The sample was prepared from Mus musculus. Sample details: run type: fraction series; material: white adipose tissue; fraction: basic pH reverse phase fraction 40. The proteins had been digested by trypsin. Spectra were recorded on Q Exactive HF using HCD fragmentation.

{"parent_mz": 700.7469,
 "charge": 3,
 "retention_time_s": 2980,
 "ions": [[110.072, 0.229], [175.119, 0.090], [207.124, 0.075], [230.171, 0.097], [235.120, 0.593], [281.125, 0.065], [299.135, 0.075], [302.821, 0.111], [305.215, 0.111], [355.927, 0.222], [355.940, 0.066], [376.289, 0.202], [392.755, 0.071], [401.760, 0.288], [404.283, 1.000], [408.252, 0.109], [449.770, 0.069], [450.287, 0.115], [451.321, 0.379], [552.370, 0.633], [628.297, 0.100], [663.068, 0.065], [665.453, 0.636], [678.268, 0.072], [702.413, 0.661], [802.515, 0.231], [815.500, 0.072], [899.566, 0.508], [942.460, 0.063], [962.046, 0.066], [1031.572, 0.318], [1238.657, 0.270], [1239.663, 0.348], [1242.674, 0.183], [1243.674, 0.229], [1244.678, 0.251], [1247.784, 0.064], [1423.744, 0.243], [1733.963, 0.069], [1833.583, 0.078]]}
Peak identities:
mz,ion
451.321,y1
552.370,y2
665.453,y3
802.515,y4
401.760,y4^2
899.566,y5
450.287,y5^2
404.283,b1
702.413,b4
815.500,b5
1031.572,b7
392.755,y4-H2O^2
376.289,a1
207.124,int. PH-CO
235.120,int. PH
281.125,int. PSN-H2O
299.135,int. PSN
628.297,int. PSNITD
110.072,H immonium
305.215,whole tag
Candidates:
* [+304.2071]-VPSNITDVAPHLTK[+304.2071], 90%
Monoisotopic mass: 2099.2236 Da; Precursor mass error: -2.2 ppm; Explained intensity: 70%; Bond coverage: 9 of 13; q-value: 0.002; Protein: Volume-regulated anion channel subunit LRRC8D (Lrrc8d, Q8BGR2); Neutral mass: 2099.219 Da; Order not fixed by the main ion series: P2-N4, T6-D7, V8-A9